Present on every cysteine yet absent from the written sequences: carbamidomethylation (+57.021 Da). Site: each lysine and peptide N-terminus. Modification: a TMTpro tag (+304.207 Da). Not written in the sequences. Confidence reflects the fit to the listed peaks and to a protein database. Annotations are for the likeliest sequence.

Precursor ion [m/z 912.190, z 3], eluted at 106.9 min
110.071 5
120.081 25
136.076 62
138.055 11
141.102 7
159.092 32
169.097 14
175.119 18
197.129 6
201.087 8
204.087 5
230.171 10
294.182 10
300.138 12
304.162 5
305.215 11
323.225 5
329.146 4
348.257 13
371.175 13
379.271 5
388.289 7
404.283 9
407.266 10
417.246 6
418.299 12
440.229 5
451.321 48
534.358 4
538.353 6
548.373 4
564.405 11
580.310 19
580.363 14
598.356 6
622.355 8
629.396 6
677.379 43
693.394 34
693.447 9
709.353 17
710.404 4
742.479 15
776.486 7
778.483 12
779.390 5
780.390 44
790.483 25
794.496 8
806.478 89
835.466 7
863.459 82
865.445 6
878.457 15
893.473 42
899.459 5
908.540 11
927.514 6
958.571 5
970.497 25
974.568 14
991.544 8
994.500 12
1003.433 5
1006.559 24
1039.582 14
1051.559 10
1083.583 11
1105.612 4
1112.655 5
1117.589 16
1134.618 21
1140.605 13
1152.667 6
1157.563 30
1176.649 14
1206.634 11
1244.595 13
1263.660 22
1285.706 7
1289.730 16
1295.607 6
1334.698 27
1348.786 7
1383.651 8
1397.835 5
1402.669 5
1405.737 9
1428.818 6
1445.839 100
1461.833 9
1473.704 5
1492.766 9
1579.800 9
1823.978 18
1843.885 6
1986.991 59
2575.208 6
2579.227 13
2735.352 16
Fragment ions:
int. PPV	294.182
int. PAM	300.138
intact tag	305.215
int. PAMA	371.175
int. IPPV	407.266
b1	418.299
y1	451.321
y2	580.363
b3	622.355
b4-CH4SO	629.396
b4	693.394
y3	693.447
b5-CH4SO	742.479
y4-H2O	776.486
a5	778.483
y4	794.496
b5	806.478
y5	908.540
b7	974.568
y6	1039.582
b8	1105.612
b9-CH4SO	1112.655
y7	1152.667
b9	1176.649
b10	1289.730
y9	1348.786
y10-NH3	1428.818
y10	1445.839
Plausible peptides:
- IGM[+15.9949]AIPAMAIPPVIMNTLEK, probability 99%
Formula: C111[13C]14H214N24[15N]4O32S3
Bonds covered: 16 of 19

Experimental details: The sample was sourced from Rattus norvegicus. Peptides were generated by digestion with trypsin. Instrument used: Q Exactive HF.